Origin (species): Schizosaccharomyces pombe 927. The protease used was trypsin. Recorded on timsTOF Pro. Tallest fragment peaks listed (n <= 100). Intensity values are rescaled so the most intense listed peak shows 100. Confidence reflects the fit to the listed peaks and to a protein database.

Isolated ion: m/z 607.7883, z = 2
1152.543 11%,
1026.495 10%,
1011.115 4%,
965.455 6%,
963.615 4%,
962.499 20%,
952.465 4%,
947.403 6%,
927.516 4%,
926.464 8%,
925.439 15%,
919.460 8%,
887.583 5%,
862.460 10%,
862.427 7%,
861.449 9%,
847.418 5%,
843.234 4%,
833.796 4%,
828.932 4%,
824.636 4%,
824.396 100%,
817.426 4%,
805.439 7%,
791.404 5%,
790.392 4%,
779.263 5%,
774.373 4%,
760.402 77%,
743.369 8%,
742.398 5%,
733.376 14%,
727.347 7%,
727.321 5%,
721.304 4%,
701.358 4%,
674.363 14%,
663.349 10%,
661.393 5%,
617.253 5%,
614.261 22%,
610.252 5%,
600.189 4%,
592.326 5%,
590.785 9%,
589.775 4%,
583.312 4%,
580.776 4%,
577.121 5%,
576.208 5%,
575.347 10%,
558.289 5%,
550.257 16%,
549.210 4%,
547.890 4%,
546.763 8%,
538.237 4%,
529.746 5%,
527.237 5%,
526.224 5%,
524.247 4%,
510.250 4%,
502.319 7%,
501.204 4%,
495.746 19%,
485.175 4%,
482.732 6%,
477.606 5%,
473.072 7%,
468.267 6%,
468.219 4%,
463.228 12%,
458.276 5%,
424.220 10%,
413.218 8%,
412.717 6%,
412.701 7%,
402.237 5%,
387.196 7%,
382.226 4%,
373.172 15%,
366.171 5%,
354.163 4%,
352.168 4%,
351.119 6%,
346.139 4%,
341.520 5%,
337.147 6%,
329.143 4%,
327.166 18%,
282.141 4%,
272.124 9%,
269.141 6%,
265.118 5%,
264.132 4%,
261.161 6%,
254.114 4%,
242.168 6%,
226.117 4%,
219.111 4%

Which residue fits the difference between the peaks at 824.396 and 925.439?
Gap 101.043: threonine (T), residue mass 101.048.

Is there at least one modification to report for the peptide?
Yes, it carries oxidation on M8.

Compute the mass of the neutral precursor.
Mass (neutral) 1213.562 Da, computed as (m/z − 1.00728) × 2.

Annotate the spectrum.
614.261 (y4) | 727.347 (y5 +L) | 824.396 (y6 +P) | 412.701 (y6++) | 925.439 (y7 +T) | 463.228 (y7++) | 1026.495 (y8 +T) | 663.349 (y5-CH4SO) | 760.402 (y6-CH4SO) | 861.449 (y7-CH4SO) | 962.499 (y8-CH4SO) | 272.124 (b3-H2O) | 373.172 (b4-H2O) | 583.312 (b6-H2O) | 847.418 (b8-CH4SO)

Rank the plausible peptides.
STTTPLYM[Oxidation]ER
Estimated probability: 99%
Competing matches: n/a

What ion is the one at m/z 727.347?
The ion y5 accounts for m/z 727.347: the last 5 residues (LYMER), charge 1+.

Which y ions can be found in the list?
y4, y5, y6, y7 and y8.